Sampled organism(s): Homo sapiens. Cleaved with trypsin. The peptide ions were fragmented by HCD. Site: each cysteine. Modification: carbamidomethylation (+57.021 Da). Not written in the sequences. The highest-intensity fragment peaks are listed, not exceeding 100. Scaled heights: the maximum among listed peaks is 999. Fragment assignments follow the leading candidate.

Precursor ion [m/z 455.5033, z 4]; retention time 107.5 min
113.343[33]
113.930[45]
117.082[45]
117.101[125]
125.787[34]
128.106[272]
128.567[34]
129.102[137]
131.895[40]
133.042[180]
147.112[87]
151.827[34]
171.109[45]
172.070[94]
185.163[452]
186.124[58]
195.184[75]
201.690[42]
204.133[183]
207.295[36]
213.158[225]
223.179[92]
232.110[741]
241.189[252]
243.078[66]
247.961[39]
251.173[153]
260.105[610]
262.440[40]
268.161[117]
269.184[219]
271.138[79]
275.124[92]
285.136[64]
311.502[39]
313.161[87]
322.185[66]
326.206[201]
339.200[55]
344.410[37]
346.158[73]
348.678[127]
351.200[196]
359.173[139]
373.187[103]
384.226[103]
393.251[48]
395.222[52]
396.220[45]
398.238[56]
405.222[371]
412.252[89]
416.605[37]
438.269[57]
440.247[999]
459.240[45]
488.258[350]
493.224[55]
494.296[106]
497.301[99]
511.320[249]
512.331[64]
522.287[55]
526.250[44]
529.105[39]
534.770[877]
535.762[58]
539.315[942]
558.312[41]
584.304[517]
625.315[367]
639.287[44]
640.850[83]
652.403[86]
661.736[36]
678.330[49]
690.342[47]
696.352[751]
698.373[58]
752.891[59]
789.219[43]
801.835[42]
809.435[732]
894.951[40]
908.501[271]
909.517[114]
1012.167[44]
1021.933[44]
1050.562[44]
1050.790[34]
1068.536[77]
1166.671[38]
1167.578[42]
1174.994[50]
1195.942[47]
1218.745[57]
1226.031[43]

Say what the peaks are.
128.11 (a1), 129.10 (y1-H2O), 133.04 (immonium C(cam)), 147.11 (y1), 172.07 (int. GN), 185.16 (int. VL-CO), 186.12 (y2-H2O), 204.13 (y2), 213.16 (int. VL), 232.11 (int. VC-CO), 241.19 (a2), 251.17 (b2-H2O), 260.11 (int. VC), 269.18 (b2), 271.14 (int. GNV), 275.12 (int. HH), 313.16 (y5++), 322.19 (int. LAH), 326.21 (b3), 346.16 (int. AHH), 348.68 (y6++), 351.20 (y3), 359.17 (int. VCV), 373.19 (int. LVC), 405.22 (y7++), 412.25 (a4), 440.25 (b4), 459.24 (int. LAHH), 488.26 (y4), 493.22 (int. AHHF), 511.32 (a5), 522.29 (b5-NH3), 534.77 (y9++), 539.32 (b5), 584.30 (y10++), 625.32 (y5), 640.85 (y11++), 652.40 (b6), 696.35 (y6), 809.44 (y7), 908.50 (y8), 1068.54 (y9)

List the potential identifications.
(+42.01)-LLGNVLVCVLAHHFGK
Conf.: 99%
Could also be: n/a